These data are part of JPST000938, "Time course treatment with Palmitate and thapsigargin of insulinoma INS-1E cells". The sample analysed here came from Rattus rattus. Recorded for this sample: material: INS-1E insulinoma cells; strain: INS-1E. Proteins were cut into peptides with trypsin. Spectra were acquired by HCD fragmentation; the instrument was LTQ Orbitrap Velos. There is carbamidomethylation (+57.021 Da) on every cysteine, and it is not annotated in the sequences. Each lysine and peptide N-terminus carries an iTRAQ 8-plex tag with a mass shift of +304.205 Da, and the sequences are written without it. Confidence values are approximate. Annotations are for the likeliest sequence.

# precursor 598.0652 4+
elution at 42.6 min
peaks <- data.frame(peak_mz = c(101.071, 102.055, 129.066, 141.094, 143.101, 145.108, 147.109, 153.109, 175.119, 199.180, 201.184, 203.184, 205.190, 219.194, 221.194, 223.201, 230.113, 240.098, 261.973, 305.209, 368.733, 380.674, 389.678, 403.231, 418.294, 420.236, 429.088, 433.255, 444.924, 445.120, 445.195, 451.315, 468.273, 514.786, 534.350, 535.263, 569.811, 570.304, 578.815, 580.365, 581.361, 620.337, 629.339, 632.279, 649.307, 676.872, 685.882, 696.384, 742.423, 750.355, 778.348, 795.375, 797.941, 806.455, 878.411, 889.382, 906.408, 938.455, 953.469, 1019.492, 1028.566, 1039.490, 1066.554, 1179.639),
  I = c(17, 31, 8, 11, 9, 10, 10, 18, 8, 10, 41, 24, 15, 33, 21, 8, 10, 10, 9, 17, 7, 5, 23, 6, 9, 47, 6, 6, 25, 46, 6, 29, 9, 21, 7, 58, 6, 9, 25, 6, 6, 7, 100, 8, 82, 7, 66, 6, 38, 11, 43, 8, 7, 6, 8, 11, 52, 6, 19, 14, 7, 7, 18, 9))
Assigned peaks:
y1: 451.315
y2: 580.365
y3^2: 368.733
y4^2: 433.255
y5: 1028.566
y5^2: 514.786
y6^2: 578.815
y7^2: 629.339
y8^2: 685.882
y9^2: 742.423
y10^2: 806.455
b1: 420.236
b2: 535.263
b3: 649.307
b4: 778.348
b5: 906.408
b6: 1019.492
y6-H2O^2: 569.811
y6-NH3^2: 570.304
y7-H2O^2: 620.337
y8-H2O^2: 676.872
y10-NH3^2: 797.941
b3-NH3: 632.279
b5-NH3: 889.382
a4: 750.355
a5: 878.411
int. TQ: 230.113
imm(Q): 101.071
imm(E): 102.055
tag ion: 305.209
First choice: DDNEQLITQYEREK
Confidence: secure, 99%
Calculated monoisotopic mass: 2388.2382 Da; Explained intensity: 62%; Backbone bonds with an ion: 13 of 13; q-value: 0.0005; Observed mass: 2388.232 Da; Residues the ladder does not order: none